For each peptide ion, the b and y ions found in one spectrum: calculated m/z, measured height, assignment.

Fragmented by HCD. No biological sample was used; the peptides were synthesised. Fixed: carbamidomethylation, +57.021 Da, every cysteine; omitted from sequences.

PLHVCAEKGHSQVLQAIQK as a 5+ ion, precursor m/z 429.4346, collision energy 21
147.113 6 y1
194.631 2 y3++
211.144 2 b2
230.150 3 y4++
275.171 14 y2
294.179 1 y5++
304.155 1 b5++
339.673 1 b6++
348.203 2 b3
350.721 2 y6++
388.255 17 y3
404.195 3 b7++
406.201 2 b11+++
447.271 1 b4
448.887 62 b12+++
459.293 49 y4
481.910 100 b13+++
519.605 24 b14+++
562.291 12 b15+++
585.970 3 b16+++
587.351 29 y5
608.798 2 b11++
672.828 15 b12++
700.435 2 y6
722.362 18 b13++
778.904 5 b14++
842.933 2 b15++

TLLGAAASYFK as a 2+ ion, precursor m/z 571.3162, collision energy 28
147.113 12 y1
215.139 98 b2
328.223 13 b3
385.245 3 b4
456.282 3 b5
457.245 4 y3
464.250 17 y9++
544.277 7 y4
615.314 14 y5
686.351 25 y6
757.388 21 y7
814.409 90 y8
927.493 100 y9

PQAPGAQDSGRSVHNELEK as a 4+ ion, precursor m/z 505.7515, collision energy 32
147.113 13 y1
226.119 46 b2
276.155 5 y2
297.156 34 b3
316.666 1 y5++
385.196 3 y6++
389.239 4 y3
419.218 10 y11+++
451.230 26 b5
457.560 3 y12+++
463.560 3 b14+++
500.246 6 y13+++
501.575 3 b15+++
518.282 3 y4
522.267 18 b6
523.925 2 y14+++
542.933 2 y15+++
544.589 11 b16+++
575.283 100 y16+++
576.773 2 b12++
582.284 4 b17+++
584.807 5 y10++
598.962 33 y17+++
625.298 7 b18+++
626.307 8 b13++
628.323 25 y11++
632.325 11 y5
650.326 1 b7
685.837 47 y12++
694.837 2 b14++
749.866 14 y13++
765.353 2 b8
769.384 3 y6
785.384 6 y14++
813.895 24 y15++
816.380 1 b16++
862.422 14 y16++
955.484 1 y8

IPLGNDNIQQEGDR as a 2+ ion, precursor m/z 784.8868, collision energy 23
175.119 11 y1
211.144 15 b2
324.228 8 b3
347.167 8 y3
679.818 7 y12++
728.345 100 y13++
732.327 15 y6
959.454 14 y8
1188.524 8 y10
1245.545 19 y11
1358.630 16 y12

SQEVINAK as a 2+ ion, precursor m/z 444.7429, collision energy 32
147.113 70 y1
216.098 86 b2
218.150 34 y2
272.676 3 y5++
332.193 74 y3
345.140 20 b3
444.209 3 b4
445.277 90 y4
544.345 49 y5
673.388 100 y6

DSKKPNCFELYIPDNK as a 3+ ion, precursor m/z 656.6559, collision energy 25
147.113 12 y1
203.066 9 b2
237.121 2 y4++
261.156 36 y2
331.161 4 b3
376.183 4 y3
415.695 4 b7++
431.737 3 y7++
459.256 6 b4
473.235 100 y4
489.229 11 b8++
553.750 32 b9++
586.320 32 y5
610.292 42 b10++
670.352 3 b6
691.824 41 b11++
748.366 35 b12++
749.383 56 y6
755.356 3 y12++
796.893 5 b13++
819.403 6 y13++
830.383 5 b7
854.406 14 b14++
862.467 30 y7
883.451 5 y14++
911.427 2 b15++
991.509 14 y8
1106.494 4 b9
1219.578 3 b10
1382.641 3 b11

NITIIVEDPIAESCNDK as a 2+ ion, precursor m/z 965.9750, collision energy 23
147.113 2 y1
228.134 46 b2
262.140 2 y2
329.182 33 b3
376.183 4 y3
442.266 70 b4
536.213 9 y4
555.350 89 b5
623.245 47 y5
654.419 50 b6
745.346 8 y13++
752.288 20 y6
783.461 30 b7
801.888 6 y14++
823.325 36 y7
852.411 22 y15++
898.488 40 b8
936.409 3 y8
1033.462 100 y9
1108.625 10 b10
1148.489 73 y10
1179.662 6 b11
1277.531 85 y11
1308.705 11 b12
1376.600 92 y12
1489.684 66 y13
1602.768 10 y14
1703.816 7 y15

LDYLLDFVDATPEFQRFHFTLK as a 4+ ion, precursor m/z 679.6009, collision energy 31
147.113 9 y1
229.118 27 b2
260.197 5 y2
361.245 5 y3
392.182 33 b3
483.926 16 y11+++
505.266 25 b4
508.313 5 y4
612.338 6 y9++
618.350 8 b5
676.859 4 y10++
725.385 84 y11++
733.377 17 b6
775.909 30 y12++
811.428 29 y13++
868.941 100 y14++
880.445 16 b7
918.476 20 y15++
992.010 7 y16++
1049.523 9 y17++
1106.065 5 y18++

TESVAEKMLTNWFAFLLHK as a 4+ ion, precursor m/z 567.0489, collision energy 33
147.113 12 y1
231.098 53 b2
284.172 53 y2
318.130 12 b3
329.208 7 y5++
364.726 9 y6++
397.256 25 y3
417.198 2 b4
438.261 9 y7++
510.340 26 y4
588.322 5 y9++
602.798 5 b11++
657.408 55 y5
695.388 2 y11++
695.837 3 b12++
728.445 100 y6
875.514 42 y7
924.995 8 y15++
989.497 5 b9
1061.593 9 y8
1090.545 2 b10
1204.588 6 b11
1276.684 2 y10